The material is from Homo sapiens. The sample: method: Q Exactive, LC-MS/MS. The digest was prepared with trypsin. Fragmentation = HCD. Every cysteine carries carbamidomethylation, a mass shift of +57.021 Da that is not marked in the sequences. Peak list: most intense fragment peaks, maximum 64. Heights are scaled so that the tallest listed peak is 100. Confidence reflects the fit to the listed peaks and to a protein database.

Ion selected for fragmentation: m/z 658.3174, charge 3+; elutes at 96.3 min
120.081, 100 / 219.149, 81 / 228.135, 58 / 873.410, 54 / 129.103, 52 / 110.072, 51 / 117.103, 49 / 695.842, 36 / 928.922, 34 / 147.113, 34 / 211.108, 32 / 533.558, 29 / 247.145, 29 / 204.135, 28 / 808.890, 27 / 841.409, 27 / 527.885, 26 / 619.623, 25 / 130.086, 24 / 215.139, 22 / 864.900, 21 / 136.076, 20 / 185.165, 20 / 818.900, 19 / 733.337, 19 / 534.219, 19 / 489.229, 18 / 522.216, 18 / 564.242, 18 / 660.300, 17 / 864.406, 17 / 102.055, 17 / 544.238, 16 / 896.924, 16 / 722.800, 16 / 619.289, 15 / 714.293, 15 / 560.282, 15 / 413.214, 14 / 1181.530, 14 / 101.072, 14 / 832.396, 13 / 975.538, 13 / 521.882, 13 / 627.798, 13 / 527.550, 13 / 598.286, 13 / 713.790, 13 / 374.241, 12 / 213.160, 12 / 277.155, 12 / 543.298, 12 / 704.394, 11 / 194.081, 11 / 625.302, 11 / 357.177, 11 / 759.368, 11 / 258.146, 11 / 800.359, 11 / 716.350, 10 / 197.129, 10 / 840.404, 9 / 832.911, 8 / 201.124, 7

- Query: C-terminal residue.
  Residue: lysine (K).

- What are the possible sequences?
  VQEANIHQFM(ox)AQFHEK, probability 99%

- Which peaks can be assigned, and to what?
  147.113 = y1 | 413.214 = y3 | 560.282 = y4 | 759.368 = y6 | 1181.530 = y9 | 716.350 = y11^2 | 808.890 = y13^2 | 873.410 = y14^2 | 228.135 = b2 | 357.177 = b3 | 129.103 = y1-H2O | 130.086 = y1-NH3 | 258.146 = y2-H2O | 800.359 = y13-NH3^2 | 841.409 = y14-CH4SO^2 | 864.406 = y14-H2O^2 | 864.900 = y14-NH3^2 | 928.922 = y15-NH3^2 | 211.108 = b2-NH3 | 840.404 = b14-H2O^2 | 101.072 = immonium Q | 102.055 = immonium E | 110.072 = immonium H | 120.081 = immonium F